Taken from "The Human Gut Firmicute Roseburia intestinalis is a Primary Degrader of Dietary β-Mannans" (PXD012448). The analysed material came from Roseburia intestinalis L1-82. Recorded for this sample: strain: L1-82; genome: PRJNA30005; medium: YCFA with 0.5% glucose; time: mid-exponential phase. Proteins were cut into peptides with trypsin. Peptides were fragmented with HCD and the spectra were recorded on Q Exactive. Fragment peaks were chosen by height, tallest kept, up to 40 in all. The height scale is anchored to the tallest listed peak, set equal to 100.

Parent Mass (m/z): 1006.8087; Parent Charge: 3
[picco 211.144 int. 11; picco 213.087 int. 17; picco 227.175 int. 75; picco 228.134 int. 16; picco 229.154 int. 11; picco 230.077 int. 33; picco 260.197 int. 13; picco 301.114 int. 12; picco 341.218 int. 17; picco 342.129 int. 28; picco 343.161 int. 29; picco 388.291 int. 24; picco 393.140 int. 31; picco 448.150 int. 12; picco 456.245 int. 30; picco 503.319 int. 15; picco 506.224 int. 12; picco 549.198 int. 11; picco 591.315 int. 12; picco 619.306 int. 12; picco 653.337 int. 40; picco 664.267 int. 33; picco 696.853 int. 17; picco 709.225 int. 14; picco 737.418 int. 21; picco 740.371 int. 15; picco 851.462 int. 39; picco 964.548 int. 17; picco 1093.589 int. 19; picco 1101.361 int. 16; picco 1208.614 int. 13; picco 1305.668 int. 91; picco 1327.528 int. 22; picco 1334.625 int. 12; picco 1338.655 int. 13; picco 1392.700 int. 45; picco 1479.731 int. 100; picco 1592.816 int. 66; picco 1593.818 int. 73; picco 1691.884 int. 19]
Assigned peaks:
- y2 +LK, 260.197
- y3 +K, 388.291
- y4 +D, 503.319
- y6 +SF, 737.418
- y7 +N, 851.462
- y8 +I, 964.548
- y9 +E, 1093.589
- y10 +D, 1208.614
- y11 +P, 1305.668
- y11^2+, 653.337
- y12 +S, 1392.700
- y12^2+, 696.853
- y13 +S, 1479.731
- y13^2+, 740.371
- y14 +I, 1592.816
- y15 +V, 1691.884
- b2 +IL, 227.175
- b3 +N, 341.218
- b4 +D, 456.245
- b5 +Y, 619.306
- b11, 1327.528
- a5, 591.315
- PD internal, 213.087
- LN internal, 228.134
- ND internal, 230.077
- DNA internal, 301.114
- PDE internal, 342.129
- LND internal, 343.161
- NDY internal, 393.140
- M[Oxidation]DNA internal, 448.150
- LNDY internal, 506.224
- y14 iso1, 1593.818
Candidate peptides:
- ILNDYC[Carbamidomethyl]TM[Oxidation]DNAVISSPDEINSFDKLK 99%
Mods: carbamidomethylation on C6 and oxidation on M8; Formula: C129H204N32O47S2; Mass error: +1.5 ppm; Share of listed intensity explained: 89%; Cleavages seen: 17 of 25; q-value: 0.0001; Source protein: ABC transporter, solute-binding protein (RIL182_01586, C7G847); Organism: Roseburia intestinalis; Precursor neutral mass: 3017.404 Da; Residues whose order the peaks leave open: C6-A11, S21-F22, L25-K26